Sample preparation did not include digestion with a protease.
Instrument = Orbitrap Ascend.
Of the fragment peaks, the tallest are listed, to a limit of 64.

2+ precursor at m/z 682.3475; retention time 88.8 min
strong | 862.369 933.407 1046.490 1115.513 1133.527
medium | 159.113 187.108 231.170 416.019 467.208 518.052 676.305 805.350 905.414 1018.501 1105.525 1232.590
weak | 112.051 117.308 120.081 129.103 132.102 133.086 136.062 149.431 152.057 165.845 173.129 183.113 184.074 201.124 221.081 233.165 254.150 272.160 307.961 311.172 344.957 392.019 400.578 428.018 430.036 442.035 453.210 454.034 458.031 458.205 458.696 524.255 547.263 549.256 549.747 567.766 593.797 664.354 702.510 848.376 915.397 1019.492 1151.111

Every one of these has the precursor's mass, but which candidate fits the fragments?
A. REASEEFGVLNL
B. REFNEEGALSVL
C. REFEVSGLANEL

B, which is REFNEEGALSVL. Matching b and y ions: 2 for A, 11 for B and 2 for C.

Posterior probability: 99%
Fragment assignments:
- b10-H2O, 1115.513
- b8, 933.407
- b7, 862.369
- b10, 1133.527
- b9, 1046.490
- b6, 805.350
- internal SV-CO, 159.113
- y2, 231.170
- a9, 1018.501
- b11, 1232.590
- b8²⁺, 467.208
- b5, 676.305
- a8, 905.414
- a10, 1105.525
- internal SV, 187.108
- b8-H2O, 915.397
- internal LS-H2O, 183.113
- imm. F, 120.081
- b8-NH3²⁺, 458.696
- b4, 547.263
- internal ALS-H2O, 254.150
- y1, 132.102
- internal LS, 201.124
- internal LS-CO, 173.129
- b8-H2O²⁺, 458.205
- internal ALS, 272.160